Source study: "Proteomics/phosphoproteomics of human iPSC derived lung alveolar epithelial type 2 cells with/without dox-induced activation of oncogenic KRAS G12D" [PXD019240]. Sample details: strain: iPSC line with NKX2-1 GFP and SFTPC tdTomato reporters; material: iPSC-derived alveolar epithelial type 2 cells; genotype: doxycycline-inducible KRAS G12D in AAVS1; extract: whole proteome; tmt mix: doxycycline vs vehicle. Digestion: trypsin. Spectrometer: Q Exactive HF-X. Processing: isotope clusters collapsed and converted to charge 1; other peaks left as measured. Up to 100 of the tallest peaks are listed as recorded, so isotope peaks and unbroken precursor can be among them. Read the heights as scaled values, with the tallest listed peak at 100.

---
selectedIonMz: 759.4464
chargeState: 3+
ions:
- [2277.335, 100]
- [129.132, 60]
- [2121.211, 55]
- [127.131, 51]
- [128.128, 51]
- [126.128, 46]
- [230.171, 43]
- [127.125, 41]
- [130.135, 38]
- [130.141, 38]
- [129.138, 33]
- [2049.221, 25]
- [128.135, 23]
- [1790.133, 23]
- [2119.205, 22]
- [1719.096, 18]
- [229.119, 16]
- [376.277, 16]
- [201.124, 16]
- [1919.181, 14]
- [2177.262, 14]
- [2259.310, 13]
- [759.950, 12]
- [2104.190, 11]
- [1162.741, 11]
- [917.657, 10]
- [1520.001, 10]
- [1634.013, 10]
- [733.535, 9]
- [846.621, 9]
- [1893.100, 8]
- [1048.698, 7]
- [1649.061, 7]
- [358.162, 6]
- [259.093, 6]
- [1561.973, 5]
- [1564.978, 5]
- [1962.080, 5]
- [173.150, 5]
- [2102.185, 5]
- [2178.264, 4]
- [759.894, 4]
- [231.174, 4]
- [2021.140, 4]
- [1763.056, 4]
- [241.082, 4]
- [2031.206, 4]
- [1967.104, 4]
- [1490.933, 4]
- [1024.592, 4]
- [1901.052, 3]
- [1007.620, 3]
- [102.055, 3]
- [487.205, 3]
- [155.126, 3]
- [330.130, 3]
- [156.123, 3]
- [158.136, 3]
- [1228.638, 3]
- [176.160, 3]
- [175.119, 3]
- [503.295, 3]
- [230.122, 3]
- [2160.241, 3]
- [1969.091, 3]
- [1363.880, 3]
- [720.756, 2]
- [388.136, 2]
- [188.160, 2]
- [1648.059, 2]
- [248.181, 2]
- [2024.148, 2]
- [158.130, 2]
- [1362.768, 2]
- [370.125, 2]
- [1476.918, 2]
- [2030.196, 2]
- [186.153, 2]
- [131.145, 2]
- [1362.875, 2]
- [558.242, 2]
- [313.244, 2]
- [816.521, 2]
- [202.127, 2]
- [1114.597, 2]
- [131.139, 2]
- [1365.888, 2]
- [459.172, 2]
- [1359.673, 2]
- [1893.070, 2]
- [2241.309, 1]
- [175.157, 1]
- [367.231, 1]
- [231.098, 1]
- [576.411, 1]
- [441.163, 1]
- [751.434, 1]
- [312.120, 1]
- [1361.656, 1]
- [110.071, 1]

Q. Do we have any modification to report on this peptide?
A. Yes, namely a TMT 6/10/11-plex tag on K8, a TMT 6/10/11-plex tag on K13 and a TMT 6/10/11-plex tag on K14.

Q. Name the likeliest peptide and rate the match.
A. VEEEAAQK[+229.1629]NMALK[+229.1629]K[+229.1629]
Confidence in the match: high

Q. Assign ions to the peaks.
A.
immonium E: 102.055
reporter ion: 126.128
reporter ion: 127.125
reporter ion: 127.131
reporter ion: 128.128
reporter ion: 128.135
reporter ion: 129.132
reporter ion: 129.138
reporter ion: 130.135
reporter ion: 130.141
reporter ion: 131.139
reporter ion: 131.145
a2+: 201.124
a2+ M+1: 202.127
b2+: 229.119
b2+ M+1: 230.122
tag ion: 230.171
tag ion M+1: 231.174
int EEA-H2O: 312.120
int EEA: 330.130
b3+: 358.162
int EEE-H2O: 370.125
y1+: 376.277
int EEE: 388.136
int EEEA: 459.172
b4+: 487.205
b5+: 558.242
y2+: 733.535
y3+: 846.621
y4+: 917.657
y5+: 1048.698
b8+: 1114.597
y6+: 1162.741
b9+: 1228.638
b10+: 1359.673
y7+: 1520.001
y8+: 1648.059
y9+: 1719.096
y10+: 1790.133
b13+: 1901.052
y11+: 1919.181
y12-H2O+: 2030.196
y12-NH3+: 2031.206
y13-NH3+: 2160.241
y13+: 2177.262
y13+ M+1: 2178.264

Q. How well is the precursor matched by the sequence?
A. m/z (calc) = 759.4466; error = -0.2 ppm.

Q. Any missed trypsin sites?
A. The missed-cleavage count is 2, with no cut after K8 and K13.